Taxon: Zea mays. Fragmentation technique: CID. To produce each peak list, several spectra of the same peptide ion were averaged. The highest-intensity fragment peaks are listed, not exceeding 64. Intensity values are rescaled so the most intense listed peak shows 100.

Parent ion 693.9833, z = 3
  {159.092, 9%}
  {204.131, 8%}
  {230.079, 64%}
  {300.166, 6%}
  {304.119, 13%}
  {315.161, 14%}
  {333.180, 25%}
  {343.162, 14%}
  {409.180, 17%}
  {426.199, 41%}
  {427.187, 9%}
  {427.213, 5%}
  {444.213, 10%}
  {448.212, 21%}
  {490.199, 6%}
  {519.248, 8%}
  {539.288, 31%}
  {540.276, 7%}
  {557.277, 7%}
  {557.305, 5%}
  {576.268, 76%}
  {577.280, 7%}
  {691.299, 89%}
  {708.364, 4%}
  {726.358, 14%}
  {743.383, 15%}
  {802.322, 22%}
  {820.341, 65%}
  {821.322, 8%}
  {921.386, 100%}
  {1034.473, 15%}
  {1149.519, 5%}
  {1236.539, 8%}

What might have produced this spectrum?
DNLTLWTSDLTEDGADEGK
How sure: 99%

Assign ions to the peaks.
y9 = 921.386; y7 = 691.299; y6 = 576.268; y8 = 820.341; b2 = 230.079; b4-H2O = 426.199; b5-H2O = 539.288; y3 = 333.180; y8-H2O = 802.322; y4 = 448.212; b6 = 743.383; y10 = 1034.473; b3 = 343.162; b6-NH3 = 726.358; int TSD = 304.119; b4 = 444.213; b4-NH3 = 427.187; imm(W) = 159.092; y2 = 204.131; y5 = 519.248; y12 = 1236.539; y6 iso1 = 577.280; b5-NH3 = 540.276; int WTSD = 490.199; b5 = 557.305; y11 = 1149.519

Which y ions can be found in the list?
y2, y3, y4, y5, y6, y7, y8, y9, y10, y11 and y12.